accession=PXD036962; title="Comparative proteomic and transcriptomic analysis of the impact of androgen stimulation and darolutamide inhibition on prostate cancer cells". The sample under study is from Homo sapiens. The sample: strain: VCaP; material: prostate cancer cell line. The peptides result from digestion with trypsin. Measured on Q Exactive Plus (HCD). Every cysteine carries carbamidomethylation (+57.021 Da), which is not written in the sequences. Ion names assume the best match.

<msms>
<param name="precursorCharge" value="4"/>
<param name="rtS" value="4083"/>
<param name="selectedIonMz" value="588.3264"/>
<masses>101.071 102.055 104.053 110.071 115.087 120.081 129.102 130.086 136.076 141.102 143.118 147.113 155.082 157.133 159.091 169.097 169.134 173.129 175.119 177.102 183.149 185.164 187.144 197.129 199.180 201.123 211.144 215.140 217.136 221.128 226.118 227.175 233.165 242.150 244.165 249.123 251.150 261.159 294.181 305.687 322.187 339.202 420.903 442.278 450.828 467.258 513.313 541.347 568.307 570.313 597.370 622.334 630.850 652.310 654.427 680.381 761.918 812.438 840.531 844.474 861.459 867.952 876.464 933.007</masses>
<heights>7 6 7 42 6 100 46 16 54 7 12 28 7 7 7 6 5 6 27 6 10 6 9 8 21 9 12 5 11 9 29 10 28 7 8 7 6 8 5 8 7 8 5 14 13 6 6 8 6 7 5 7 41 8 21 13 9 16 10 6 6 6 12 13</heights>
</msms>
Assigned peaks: 120.081 (immonium F), 136.076 (immonium Y), 110.071 (immonium H), 630.850 (y10^2), 226.118 (int PQ), 233.165 (a2), 175.119 (y1), 812.438 (y13^2), 680.381 (y11^2), 933.007 (y15^2), 876.464 (y14^2), 761.918 (y12^2), 305.687 (y5^2), 261.159 (b2), 197.129 (int VP), 339.202 (int PQL), 622.334 (y15^3), 101.071 (immonium Q), 242.150 (int QL), 513.313 (y4), 568.307 (int PQLQT), 844.474 (y7), 867.952 (y14-17^2), 467.258 (int PQLQ), 169.134 (int VP-28), 420.903 (y10^3)
Peptide matches:
1) LFPQLQTYVPYRPHPPQLR (prob. 99%)
Theoretical neutral mass: 2349.2746 Da | Matched intensity: 55% | Backbone bonds with an ion: 11 of 18 | Source protein: Pleckstrin homology domain-containing family A member 7 (PLEKHA7, Q6IQ23) | Residues: 881-899 | Species: Homo sapiens